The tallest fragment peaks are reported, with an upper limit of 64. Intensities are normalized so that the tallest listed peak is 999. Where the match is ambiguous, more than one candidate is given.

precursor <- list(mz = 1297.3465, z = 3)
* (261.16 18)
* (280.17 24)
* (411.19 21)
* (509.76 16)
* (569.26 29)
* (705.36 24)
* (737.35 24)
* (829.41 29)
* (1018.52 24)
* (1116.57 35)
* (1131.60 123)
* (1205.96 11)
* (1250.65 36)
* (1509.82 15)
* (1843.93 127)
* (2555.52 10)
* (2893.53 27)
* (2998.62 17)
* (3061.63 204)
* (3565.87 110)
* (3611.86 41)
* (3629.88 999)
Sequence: IFPPESSAPAPLALPLSVTSAPTAVNSSAPADKPLSNM(+15.99)K
Estimated probability: 60%
Observed mass: 3889.018 Da
Peaks accounted for: 261.16 -> b2, 411.19 -> PPES internal, 569.26 -> PPESSA internal, 705.36 -> y6, 829.41 -> b8, 1116.57 -> y10, 1843.93 -> y18, 2893.53 -> y29, 3061.63 -> y31, 3565.87 -> y37-CH4SO, 3611.86 -> y37-H2O, 3629.88 -> y37

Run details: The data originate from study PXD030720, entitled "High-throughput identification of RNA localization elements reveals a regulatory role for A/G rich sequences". The analysed material came from Mus musculus. The proteins underwent trypsin digestion. Instrument | Q Exactive HF. These are deconvoluted peaks, so an ion of higher charge, the precursor included, can appear at its 1+ m/z.